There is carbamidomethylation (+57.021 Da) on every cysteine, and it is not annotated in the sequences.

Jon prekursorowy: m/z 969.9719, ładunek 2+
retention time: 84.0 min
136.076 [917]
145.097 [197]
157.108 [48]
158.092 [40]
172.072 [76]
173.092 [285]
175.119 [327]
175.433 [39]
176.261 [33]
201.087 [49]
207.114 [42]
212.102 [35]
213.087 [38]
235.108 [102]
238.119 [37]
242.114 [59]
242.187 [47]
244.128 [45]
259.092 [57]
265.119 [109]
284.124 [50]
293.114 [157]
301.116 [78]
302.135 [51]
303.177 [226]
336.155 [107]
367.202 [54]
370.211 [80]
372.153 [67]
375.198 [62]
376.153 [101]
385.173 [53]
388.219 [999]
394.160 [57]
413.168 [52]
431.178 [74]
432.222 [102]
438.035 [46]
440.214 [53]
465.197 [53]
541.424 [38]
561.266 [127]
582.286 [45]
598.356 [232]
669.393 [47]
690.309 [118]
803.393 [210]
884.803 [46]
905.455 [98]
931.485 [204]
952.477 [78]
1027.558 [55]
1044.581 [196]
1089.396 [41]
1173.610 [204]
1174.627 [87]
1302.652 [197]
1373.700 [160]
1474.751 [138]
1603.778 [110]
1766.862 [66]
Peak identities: imm. Y 136.076, y1 175.119, b2 173.092, y2 303.177, y6 803.393, y7 931.485, y9 1173.610, a2 145.097, y10 1302.652, y8 1044.581, y11 1373.700, YE internal 293.114, y12 1474.751, y4 561.266, y5 690.309, y13 1603.778, YE-CO internal 265.119, b3 336.155, AY internal 235.108, y3 432.222, YET-H2O internal 376.153, ETAE internal 431.178, y14 1766.862, EE internal 259.092, YET internal 394.160, y8-NH3 1027.558, b4 465.197, ETA internal 302.135, ETA-H2O internal 284.124, AE internal 201.087, y1-H2O 157.108, LK internal 242.187, AY-CO internal 207.114, y1-NH3 158.092
First choice: TAYETAEELKLEEEQR
Est. probability: 99%
PTMs: none
Calculated monoisotopic mass: 1937.9218 Da
Bond coverage: 14 of 15
Protein match: Trichohyalin-plectin-homology domain-containing protein (CHLRE_02g073500v5, A0A2K3DZY8)
Location: 258-273
Observed mass: 1937.929 Da

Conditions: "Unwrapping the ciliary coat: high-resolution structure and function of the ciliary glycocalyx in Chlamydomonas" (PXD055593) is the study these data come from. In terms of species, the sample is from Chlamydomonas reinhardtii. Conditions of this sample: strain: M32; genotype: wild type; material: isolated cilia. Proteolysis: trypsin. Acquisition details: instrument Q Exactive HF, fragmentation HCD.